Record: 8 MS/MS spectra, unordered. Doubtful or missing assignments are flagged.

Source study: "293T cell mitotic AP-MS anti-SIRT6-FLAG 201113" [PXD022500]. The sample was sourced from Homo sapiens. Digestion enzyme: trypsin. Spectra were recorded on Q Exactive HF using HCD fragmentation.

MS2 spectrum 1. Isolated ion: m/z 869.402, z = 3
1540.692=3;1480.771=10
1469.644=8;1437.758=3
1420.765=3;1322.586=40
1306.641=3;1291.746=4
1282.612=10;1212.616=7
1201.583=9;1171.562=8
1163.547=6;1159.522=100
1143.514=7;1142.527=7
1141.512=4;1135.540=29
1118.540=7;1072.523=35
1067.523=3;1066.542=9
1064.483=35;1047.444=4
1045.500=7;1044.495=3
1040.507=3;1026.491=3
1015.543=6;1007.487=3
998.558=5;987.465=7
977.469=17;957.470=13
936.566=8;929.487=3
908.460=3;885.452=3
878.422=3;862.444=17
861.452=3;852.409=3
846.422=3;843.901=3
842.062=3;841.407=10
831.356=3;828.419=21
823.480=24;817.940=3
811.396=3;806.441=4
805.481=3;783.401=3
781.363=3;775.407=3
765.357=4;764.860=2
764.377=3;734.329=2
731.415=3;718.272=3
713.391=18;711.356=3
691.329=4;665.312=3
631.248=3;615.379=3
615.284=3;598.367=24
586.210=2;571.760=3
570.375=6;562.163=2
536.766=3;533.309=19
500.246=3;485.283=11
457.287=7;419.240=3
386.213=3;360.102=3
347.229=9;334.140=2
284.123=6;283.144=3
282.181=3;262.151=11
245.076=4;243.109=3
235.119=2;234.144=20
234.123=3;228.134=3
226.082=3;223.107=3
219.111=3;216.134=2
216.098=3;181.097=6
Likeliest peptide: RTQVIDDESDYFASDSNQWLSK via the M+2 peak - 99%
PTMs: none
Elemental formula: C112H166N30O42
Source protein: Activating signal cointegrator 1 (TRIP4, Q15650)
Fragment ions: 1159.522 -> b10, 1322.586 -> b11, 1135.540 -> y10, 598.367 -> b5, 828.419 -> b7, 234.144 -> y2, 533.309 -> y4, 713.391 -> b6, 862.444 -> y7, 977.469 -> y8, 957.470 -> b8, 485.283 -> b4, 1282.612 -> y11, 347.229 -> y3, 1469.644 -> b12, 457.287 -> a4, 1045.500 -> b9 isotope, 570.375 -> a5, 245.076 -> int DE, 1141.512 -> b10-H2O, 1044.495 -> b9, 386.213 -> b3, 1540.692 -> b13, 1026.491 -> b9-H2O, 775.407 -> y6, 811.396 -> b7-NH3, 243.109 -> int NQ, 571.760 -> b10-NH3^2+, 360.102 -> int DDE, 219.111 -> int FA, 228.134 -> int QV, 216.134 -> y2-H2O

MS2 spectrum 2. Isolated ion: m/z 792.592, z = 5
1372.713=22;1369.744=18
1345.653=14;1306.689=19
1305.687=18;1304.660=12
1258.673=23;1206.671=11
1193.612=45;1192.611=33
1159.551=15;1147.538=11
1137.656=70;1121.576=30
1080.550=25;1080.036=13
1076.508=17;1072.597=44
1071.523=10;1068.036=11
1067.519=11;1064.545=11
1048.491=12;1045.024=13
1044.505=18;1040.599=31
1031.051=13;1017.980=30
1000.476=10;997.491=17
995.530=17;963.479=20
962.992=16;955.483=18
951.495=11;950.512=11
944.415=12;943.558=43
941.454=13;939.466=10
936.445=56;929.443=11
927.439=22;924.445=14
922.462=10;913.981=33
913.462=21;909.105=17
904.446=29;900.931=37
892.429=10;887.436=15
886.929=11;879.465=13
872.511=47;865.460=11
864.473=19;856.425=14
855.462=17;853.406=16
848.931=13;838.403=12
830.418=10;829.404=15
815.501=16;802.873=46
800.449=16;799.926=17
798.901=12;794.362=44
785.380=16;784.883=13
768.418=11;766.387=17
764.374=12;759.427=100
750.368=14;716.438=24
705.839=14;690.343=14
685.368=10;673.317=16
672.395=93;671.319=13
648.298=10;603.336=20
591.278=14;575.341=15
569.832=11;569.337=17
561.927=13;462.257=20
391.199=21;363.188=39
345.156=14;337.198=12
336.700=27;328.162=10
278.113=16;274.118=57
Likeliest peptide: SWASLFHDSKPSSSSPVAYVETKYS(ph)PPAISPLVSEK - 99%
PTMs: phosphorylation on S25
Elemental formula: C177H269N42O59P
Source protein: Ubiquitin carboxyl-terminal hydrolase 10 (USP10, Q14694)
Fragment ions: 759.427 -> y7, 672.395 -> y6, 1137.656 -> y11, 274.118 -> b2, 936.445 -> b18^2+, 872.511 -> y8, 802.873 -> b15^2+, 794.362 -> b15-NH3^2+, 943.558 -> y9, 363.188 -> y3, 900.931 -> b17^2+, 1040.599 -> y10, 1017.980 -> b19^2+, 904.446 -> y16-H2O^2+, 336.700 -> y6^2+, 927.439 -> b18-H2O^2+, 913.462 -> y16^2+, 462.257 -> y4, 864.473 -> y16-H3PO4^2+, 1044.505 -> y18^2+, 1369.744 -> y13-H3PO4, 569.337 -> y11^2+, 995.530 -> y18-H3PO4^2+, 962.992 -> y17^2+, 829.404 -> b7, 575.341 -> y5, 1159.551 -> b10, 345.156 -> b3, 1031.051 -> y19-H3PO4^2+, 848.931 -> y15^2+, 1080.036 -> y19^2+, 1304.660 -> y12, 944.415 -> b8, 1067.519 -> b20^2+, 1206.671 -> y12-H3PO4, 1071.523 -> y19-NH3^2+, 685.368 -> y13-H3PO4^2+, 892.429 -> b17-NH3^2+

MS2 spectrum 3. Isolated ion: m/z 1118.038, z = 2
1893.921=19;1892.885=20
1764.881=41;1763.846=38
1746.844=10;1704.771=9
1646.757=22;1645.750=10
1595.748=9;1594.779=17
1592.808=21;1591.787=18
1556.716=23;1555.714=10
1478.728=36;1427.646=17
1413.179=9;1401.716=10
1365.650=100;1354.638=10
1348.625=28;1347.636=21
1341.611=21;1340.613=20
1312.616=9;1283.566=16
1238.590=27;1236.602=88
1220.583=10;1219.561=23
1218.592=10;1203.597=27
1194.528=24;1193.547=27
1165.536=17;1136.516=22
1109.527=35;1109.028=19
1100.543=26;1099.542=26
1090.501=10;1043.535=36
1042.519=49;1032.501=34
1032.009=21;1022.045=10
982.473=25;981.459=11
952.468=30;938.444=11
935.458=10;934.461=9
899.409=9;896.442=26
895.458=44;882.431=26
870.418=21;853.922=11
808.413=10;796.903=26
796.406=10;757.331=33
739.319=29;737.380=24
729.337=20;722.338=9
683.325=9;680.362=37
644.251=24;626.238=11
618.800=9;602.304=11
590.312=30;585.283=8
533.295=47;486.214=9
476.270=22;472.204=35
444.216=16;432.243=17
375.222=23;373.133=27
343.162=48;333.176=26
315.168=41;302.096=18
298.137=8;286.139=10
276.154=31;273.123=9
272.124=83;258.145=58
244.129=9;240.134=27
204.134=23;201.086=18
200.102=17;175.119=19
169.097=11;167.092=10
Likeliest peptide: GDVAEGDLIEH(cam)FSQFGTVEK - 75%; else something else - 25%
Fragment ions: 1365.650 -> y11, 1236.602 -> y10, 272.124 -> b3, 258.145 -> y2-H2O, 1042.519 -> y9, 343.162 -> b4, 533.295 -> y5, 895.458 -> y8, 315.168 -> a4, 1763.846 -> y15, 680.362 -> y6, 1478.728 -> y12, 472.204 -> b5, 1109.527 -> precursor-NH3^2+, 1032.501 -> y18^2+ isotope, 757.331 -> b8, 276.154 -> y2, 739.319 -> b8-H2O, 1348.625 -> y11-NH3, 1193.547 -> b11, 373.133 -> int AEGD, 882.431 -> y15^2+, 982.473 -> y17^2+, 644.251 -> b7, 1219.561 -> y10-NH3, 375.222 -> y3, 476.270 -> y4, 870.418 -> b9, 1341.611 -> b12 isotope, 1347.636 -> y11-H2O, 1032.009 -> y18^2+, 729.337 -> a8, 1340.613 -> b12, 1892.885 -> y16, 1109.028 -> precursor-H2O^2+, 201.086 -> int AE, 302.096 -> int EGD, 1591.787 -> y13, 1427.646 -> b13, 938.444 -> y16-NH3^2+, 981.459 -> b10-H2O, 626.238 -> b7-H2O, 853.922 -> y14^2+, 808.413 -> y7, 1218.592 -> y10-H2O, 286.139 -> int DVA, 796.406 -> y13^2+, 1746.844 -> y15-NH3, 1555.714 -> b14, 244.129 -> a3, 683.325 -> y11^2+, 618.800 -> y10^2+, 1312.616 -> a12

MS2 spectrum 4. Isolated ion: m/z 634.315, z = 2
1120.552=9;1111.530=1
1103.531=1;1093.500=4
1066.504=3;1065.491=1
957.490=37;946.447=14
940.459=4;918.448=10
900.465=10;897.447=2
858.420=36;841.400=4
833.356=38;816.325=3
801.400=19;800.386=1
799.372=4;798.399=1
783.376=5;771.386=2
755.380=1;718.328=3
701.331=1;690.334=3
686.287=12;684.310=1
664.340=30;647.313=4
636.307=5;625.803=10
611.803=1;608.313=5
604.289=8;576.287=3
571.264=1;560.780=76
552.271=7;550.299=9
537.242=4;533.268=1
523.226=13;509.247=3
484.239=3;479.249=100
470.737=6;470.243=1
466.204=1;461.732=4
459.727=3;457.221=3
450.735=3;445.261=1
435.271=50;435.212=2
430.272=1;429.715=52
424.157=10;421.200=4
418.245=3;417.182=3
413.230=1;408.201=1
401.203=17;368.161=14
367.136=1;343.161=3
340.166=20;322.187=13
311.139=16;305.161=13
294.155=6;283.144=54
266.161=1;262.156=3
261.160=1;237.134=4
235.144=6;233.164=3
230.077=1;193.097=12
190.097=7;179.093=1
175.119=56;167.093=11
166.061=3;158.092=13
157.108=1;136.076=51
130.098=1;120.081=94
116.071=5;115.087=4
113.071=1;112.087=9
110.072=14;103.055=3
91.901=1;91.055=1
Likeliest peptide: FYVH(cam)NDIFR - 75%; else something else - 25%
Fragment ions: 479.249 -> y7^2+, 120.081 -> Imm-F, 560.780 -> y8^2+, 175.119 -> y1, 283.144 -> a2, 429.715 -> y6^2+, 136.076 -> Imm-Y, 435.271 -> y3, 833.356 -> b6, 957.490 -> y7, 858.420 -> y6, 664.340 -> y5, 311.139 -> b2, 110.072 -> Imm-H, 946.447 -> b7, 523.226 -> int VH(cam)ND, 158.092 -> y1-NH3, 322.187 -> y2, 305.161 -> y2-NH3, 625.803 -> precursor-NH3^2+, 424.157 -> int H(cam)ND, 918.448 -> a7, 112.087 -> Imm-R-NH3, 550.299 -> y4, 1120.552 -> y8, 604.289 -> b4, 552.271 -> y8-NH3^2+, 470.737 -> y7-NH3^2+, 294.155 -> int VH(cam), 1093.500 -> b8, 537.242 -> int H(cam)NDI, 647.313 -> y5-NH3, 421.200 -> y6-NH3^2+, 940.459 -> y7-NH3, 841.400 -> y6-NH3, 816.325 -> b6-NH3, 457.221 -> int YVH(cam), 417.182 -> b6^2+, 690.334 -> a5, 418.245 -> y3-NH3, 343.161 -> int NDI, 718.328 -> b5, 233.164 -> int IF-CO, 470.243 -> y7-H2O^2+, 1103.531 -> y8-NH3, 571.264 -> int YVH(cam)N, 230.077 -> int ND, 408.201 -> int VH(cam)N, 533.268 -> y4-NH3, 266.161 -> int VH(cam)-CO, 157.108 -> y1-H2O, 261.160 -> int IF

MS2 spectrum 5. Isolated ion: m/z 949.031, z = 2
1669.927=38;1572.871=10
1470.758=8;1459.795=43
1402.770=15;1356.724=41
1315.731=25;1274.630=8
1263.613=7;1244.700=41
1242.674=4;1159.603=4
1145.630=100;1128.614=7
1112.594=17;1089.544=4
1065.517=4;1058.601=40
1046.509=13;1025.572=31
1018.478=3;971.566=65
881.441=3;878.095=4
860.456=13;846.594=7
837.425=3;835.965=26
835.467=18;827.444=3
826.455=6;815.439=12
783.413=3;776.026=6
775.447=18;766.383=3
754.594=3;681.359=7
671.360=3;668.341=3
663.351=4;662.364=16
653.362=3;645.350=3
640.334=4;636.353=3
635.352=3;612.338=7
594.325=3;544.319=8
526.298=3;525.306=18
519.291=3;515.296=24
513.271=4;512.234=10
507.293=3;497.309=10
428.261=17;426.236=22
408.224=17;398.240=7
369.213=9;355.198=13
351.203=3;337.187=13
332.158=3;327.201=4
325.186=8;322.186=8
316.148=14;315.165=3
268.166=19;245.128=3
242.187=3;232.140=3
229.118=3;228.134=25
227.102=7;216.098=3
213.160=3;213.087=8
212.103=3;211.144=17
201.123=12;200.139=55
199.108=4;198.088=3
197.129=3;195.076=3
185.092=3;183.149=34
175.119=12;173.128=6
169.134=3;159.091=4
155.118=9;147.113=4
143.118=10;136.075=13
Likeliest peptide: (cam)-GLPLGSAVSSPVLFSPVGR - 70%; else something else - 30%
Fragment ions: 1145.630 -> y11, 971.566 -> y9, 200.139 -> a2, 1459.795 -> y15, 1244.700 -> y12, 1058.601 -> y10, 1669.927 -> y17, 183.149 -> int LP-CO, 835.965 -> y17^2+ isotope, 1315.731 -> y13, 228.134 -> b2, 515.296 -> y5, 426.236 -> int PLGSA, 268.166 -> int PLG, 525.306 -> int PLGSAV, 835.467 -> y17^2+, 775.447 -> y7, 428.261 -> y4, 211.144 -> int LP, 662.364 -> y6, 1402.770 -> y14, 355.198 -> int PLGS, 175.119 -> y1, 1572.871 -> y16, 325.186 -> b3, 1128.614 -> y11-NH3, 826.455 -> y17-H2O^2+, 232.140 -> y2, 197.129 -> int PV, 216.098 -> int GSA, 198.088 -> int GSA-H2O, 169.134 -> int PV-CO, 213.160 -> int VL, 635.352 -> b7-H2O, 653.362 -> b7, 315.165 -> int GSAV, 332.158 -> int FSP, 185.092 -> int SP

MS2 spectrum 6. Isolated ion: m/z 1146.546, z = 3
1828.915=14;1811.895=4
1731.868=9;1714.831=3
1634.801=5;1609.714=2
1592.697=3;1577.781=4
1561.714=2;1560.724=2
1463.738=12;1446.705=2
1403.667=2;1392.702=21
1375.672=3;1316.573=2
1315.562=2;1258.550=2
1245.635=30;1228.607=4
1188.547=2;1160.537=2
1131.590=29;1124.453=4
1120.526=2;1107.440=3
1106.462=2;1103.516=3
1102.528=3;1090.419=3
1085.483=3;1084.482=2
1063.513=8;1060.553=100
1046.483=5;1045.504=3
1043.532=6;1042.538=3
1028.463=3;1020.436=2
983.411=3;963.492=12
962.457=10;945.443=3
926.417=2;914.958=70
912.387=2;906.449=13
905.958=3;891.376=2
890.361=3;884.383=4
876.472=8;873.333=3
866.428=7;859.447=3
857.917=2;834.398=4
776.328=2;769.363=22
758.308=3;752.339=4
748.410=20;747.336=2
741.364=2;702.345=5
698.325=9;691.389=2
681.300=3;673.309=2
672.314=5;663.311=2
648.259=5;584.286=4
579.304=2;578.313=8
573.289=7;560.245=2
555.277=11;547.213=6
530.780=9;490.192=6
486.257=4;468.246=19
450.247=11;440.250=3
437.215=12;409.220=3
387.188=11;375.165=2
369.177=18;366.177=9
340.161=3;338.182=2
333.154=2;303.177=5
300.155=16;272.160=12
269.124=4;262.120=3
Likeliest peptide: (cam)-LESVSFNQTGPYNDPPGNAFNAPSQGLQFQR - 55%; else LE(cam)SVSFNQTGPYNDPPGNAFNAPSQGLQFQR - 15%; else something else - 30%
Localization is not certain.
Fragment ions under the best match: 1060.553 -> y9, 914.958 -> y17^2+, 1245.635 -> y11, 1131.590 -> y10, 1392.702 -> y12, 748.410 -> y6, 468.246 -> b4-H2O, 369.177 -> b3-H2O, 300.155 -> b2, 1828.915 -> y17, 906.449 -> y17-NH3^2+, 437.215 -> int PPGNA, 963.492 -> y8, 1463.738 -> y13, 272.160 -> a2, 387.188 -> b3, 450.247 -> y3, 555.277 -> b5-H2O, 962.457 -> b8, 530.780 -> y9^2+, 1731.868 -> y16, 366.177 -> int PPGN, 876.472 -> y7, 1063.513 -> b9, 573.289 -> b5, 866.428 -> y16^2+, 1043.532 -> y9-NH3, 490.192 -> int PYND, 702.345 -> b6-H2O, 1046.483 -> b9-NH3, 303.177 -> y2, 1634.801 -> y15, 1577.781 -> y14, 1811.895 -> y17-NH3, 834.398 -> b7, 1228.607 -> y11-NH3, 584.286 -> int PPGNAF, 269.124 -> int PGN, 486.257 -> b4, 1045.504 -> b9-H2O, 1042.538 -> y9-H2O, 1375.672 -> y12-NH3, 859.447 -> y7-NH3, 340.161 -> int PGNA, 262.120 -> int FN, 905.958 -> y17-H2O^2+, 1714.831 -> y16-NH3, 1592.697 -> b14-NH3, 691.389 -> y5, 1446.705 -> y13-NH3, 857.917 -> y16-NH3^2+, 375.165 -> int PYN, 333.154 -> int NAF, 1120.526 -> b10, 1560.724 -> y29-H2O^2+, 1609.714 -> b14

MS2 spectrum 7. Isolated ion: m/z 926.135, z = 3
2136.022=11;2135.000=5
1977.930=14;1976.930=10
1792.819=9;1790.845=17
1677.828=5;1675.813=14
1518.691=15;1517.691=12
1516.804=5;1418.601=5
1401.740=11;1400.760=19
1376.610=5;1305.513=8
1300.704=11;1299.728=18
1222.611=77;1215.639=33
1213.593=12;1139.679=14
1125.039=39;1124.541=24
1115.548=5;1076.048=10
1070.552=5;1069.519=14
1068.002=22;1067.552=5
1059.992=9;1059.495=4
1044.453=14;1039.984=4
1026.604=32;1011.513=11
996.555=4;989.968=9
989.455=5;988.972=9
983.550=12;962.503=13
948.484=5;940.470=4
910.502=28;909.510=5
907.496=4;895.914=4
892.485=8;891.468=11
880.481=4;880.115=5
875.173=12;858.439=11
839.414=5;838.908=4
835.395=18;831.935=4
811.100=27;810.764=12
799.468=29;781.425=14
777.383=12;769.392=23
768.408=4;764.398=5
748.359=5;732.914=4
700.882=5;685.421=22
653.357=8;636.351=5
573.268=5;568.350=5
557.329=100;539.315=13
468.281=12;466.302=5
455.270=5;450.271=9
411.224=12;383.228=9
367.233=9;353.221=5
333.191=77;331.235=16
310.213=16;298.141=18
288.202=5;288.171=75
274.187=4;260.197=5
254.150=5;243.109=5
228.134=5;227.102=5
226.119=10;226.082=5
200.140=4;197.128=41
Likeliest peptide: (cam)-FKPVIGTWDC(cam)DTC(cam)LVQNKPEAIK - 45%; else FK(cam)PVIGTWDC(cam)DTC(cam)LVQNKPEAIK - 25%; else something else - 30%
Localization is not certain.
Fragment ions under the best match: 557.329 -> y5, 1222.611 -> y21^2+, 333.191 -> b2, 197.128 -> int PV, 1125.039 -> y19^2+ isotope, 1026.604 -> y9, 799.468 -> y7, 910.502 -> y8-NH3, 1124.541 -> y19^2+, 1068.002 -> y18^2+, 685.421 -> y6, 1400.760 -> y12, 1299.728 -> y11, 298.141 -> int PEA, 1790.845 -> y15, 310.213 -> int PVI, 331.235 -> y3, 1139.679 -> y10, 1675.813 -> y14, 1977.930 -> b16, 539.315 -> y5-H2O, 1213.593 -> y21-H2O^2+, 411.224 -> int PEAI, 468.281 -> int PVIGT, 1976.930 -> y16, 367.233 -> int PVIG, 1059.992 -> y18-NH3^2+ isotope, 988.972 -> y16^2+, 260.197 -> y2, 909.510 -> y8-H2O, 243.109 -> int QN, 227.102 -> int PE, 989.455 -> b16^2+, 455.270 -> y8-H2O^2+, 2135.000 -> y18, 1115.548 -> y19-H2O^2+, 228.134 -> int VQ, 700.882 -> y12^2+, 1376.610 -> b11, 200.140 -> int VQ-CO, 895.914 -> y15^2+, 1059.495 -> y18-NH3^2+

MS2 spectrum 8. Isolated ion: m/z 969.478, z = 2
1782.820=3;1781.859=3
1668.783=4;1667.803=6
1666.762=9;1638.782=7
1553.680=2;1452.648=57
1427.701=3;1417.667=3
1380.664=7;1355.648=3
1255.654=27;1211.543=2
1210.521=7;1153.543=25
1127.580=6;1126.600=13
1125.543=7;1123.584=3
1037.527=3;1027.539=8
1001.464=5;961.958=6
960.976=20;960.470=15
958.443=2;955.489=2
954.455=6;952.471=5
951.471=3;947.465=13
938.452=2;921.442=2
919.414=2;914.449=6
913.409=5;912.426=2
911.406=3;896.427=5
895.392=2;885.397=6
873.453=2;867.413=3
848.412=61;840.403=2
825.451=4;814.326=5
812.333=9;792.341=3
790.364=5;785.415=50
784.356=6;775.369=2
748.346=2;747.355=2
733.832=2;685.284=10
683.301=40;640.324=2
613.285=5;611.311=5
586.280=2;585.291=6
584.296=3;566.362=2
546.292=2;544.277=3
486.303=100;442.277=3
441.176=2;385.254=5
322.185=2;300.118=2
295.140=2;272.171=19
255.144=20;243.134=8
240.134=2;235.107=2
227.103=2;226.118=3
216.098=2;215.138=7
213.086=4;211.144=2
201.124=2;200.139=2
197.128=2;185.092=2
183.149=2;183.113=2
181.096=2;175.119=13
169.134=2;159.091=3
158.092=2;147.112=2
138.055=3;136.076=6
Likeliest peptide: IEFGVDEVIEPSDTLPR + a sodium ion in place of a proton (+21.982 Da) (site open) - 90%
Source protein: Ubiquitin carboxyl-terminal hydrolase 10 (USP10, Q14694)
Fragment ions: 486.303 -> y4, 848.412 -> y15^2+, 1452.648 -> b13, 785.415 -> y7, 683.301 -> b6, 1255.654 -> y11, 1153.543 -> b10, 255.144 -> y2-NH3, 960.976 -> precursor-H2O^2+ isotope, 272.171 -> y2, 960.470 -> precursor-H2O^2+, 1126.600 -> y10, 175.119 -> y1, 1666.762 -> b15, 812.333 -> b7, 1027.539 -> y9, 243.134 -> b2, 1638.782 -> a15, 215.138 -> a2, 1125.543 -> a10, 914.449 -> y8, 385.254 -> y3, 911.406 -> b8, 584.296 -> y5-NH3, 1553.680 -> b14, 227.103 -> int EP, 183.149 -> int LP-CO, 158.092 -> y1-NH3, 441.176 -> int FGVD(na), 300.118 -> int PSD, 211.144 -> int LP, 546.292 -> b5, 185.092 -> int PS